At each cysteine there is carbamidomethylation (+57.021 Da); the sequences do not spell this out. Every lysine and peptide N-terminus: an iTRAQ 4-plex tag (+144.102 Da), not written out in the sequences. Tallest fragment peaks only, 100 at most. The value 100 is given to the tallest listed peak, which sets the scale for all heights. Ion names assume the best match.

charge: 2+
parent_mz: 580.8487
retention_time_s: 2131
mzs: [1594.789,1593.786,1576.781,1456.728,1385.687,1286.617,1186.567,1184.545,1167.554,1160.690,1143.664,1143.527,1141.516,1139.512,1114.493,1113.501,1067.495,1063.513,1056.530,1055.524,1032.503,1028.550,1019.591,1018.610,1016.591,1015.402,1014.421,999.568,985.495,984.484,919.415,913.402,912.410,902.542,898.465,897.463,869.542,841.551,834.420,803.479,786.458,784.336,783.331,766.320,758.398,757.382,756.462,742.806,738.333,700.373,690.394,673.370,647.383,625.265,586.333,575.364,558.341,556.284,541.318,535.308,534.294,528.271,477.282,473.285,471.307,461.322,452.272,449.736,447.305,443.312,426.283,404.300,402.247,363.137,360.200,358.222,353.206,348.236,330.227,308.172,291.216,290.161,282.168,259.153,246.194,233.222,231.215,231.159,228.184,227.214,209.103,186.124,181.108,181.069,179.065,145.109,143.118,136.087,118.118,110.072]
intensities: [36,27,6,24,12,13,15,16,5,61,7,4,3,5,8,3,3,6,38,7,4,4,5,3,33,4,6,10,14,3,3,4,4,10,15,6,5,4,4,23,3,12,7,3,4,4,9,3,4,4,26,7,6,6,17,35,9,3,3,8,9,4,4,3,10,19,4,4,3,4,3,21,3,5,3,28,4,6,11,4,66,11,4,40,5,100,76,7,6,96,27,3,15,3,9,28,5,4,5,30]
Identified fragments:
- y1 +K, 291.216
- y2 +L, 404.300
- y3 +G, 461.322
- y4 +N, 575.364
- y5 +D, 690.394
- y6 +I, 803.479
- y6++, 402.247
- y7 +V, 902.542
- b1 +N, 259.153
- b2 +V, 358.222
- b3 +I, 471.307
- b4 +D, 586.333
- b5 +N, 700.373
- y4-NH3, 558.341
- y5-NH3, 673.370
- y6-NH3, 786.458
- a1, 231.159
- a2, 330.227
- a3, 443.312
- p, 1160.690
- cleaved tag, 145.109
Peptide call: NVIDNGLK (confidence 0.99)
Modifications: only the fixed ones | Formula: C45[13C]6H89N13[15N]2O15 | Calculated mass: 1159.6805 Da | Precursor neutral mass: 1159.683 Da | Residues the ladder does not order: none

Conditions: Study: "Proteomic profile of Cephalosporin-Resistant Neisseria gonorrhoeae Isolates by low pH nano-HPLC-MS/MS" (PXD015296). Organism of origin: Neisseria gonorrhoeae. Recorded for this sample: material: cells; medium: GC agar; time: 20 h growth; extract: whole-cell lysate, tryptic peptides; itraq channels: reference strain ATCC 49226 (114) and three cephalosporin-resistant clinical isolates (115, 116, 117). The enzyme used for digestion was trypsin. The instrument used was Q Exactive.